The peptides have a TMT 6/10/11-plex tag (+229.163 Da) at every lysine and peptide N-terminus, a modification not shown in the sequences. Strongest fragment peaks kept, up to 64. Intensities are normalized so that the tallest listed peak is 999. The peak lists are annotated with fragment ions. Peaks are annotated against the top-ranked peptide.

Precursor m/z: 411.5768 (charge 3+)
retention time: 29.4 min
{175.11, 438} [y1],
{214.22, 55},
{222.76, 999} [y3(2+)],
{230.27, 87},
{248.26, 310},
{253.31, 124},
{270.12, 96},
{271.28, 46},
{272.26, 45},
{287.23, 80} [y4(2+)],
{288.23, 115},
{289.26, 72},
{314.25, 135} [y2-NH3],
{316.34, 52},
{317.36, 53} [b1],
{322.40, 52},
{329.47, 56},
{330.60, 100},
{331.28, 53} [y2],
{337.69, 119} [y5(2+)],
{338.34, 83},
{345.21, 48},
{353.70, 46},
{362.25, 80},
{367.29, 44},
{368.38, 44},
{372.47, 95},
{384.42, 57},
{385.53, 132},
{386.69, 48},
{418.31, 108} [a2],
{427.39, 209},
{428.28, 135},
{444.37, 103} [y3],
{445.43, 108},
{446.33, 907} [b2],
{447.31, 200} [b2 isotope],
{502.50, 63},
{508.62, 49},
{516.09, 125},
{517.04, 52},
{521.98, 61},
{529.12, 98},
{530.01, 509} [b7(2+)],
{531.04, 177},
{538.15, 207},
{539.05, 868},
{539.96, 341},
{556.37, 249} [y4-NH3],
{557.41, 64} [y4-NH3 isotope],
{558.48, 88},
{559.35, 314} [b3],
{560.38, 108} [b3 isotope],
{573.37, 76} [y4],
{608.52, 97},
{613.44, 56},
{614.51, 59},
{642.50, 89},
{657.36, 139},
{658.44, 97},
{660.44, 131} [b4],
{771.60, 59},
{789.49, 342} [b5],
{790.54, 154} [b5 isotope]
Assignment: SEITELRR
Probability: 90%
Close rivals: TEITDLRR 5%
Mods: only the fixed ones
Mass error: -0.1 ppm
Cleavages seen: 7 of 7

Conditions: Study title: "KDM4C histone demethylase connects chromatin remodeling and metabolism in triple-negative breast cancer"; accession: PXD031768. The sample was taken from Homo sapiens. Conditions of this sample: extract: KDM4C chromatin immunoprecipitation (RIME). Digested with trypsin. Spectra from LTQ Orbitrap Velos, fragmentation method CID. Low-resolution MS/MS; allow 0.5 m/z on fragment masses.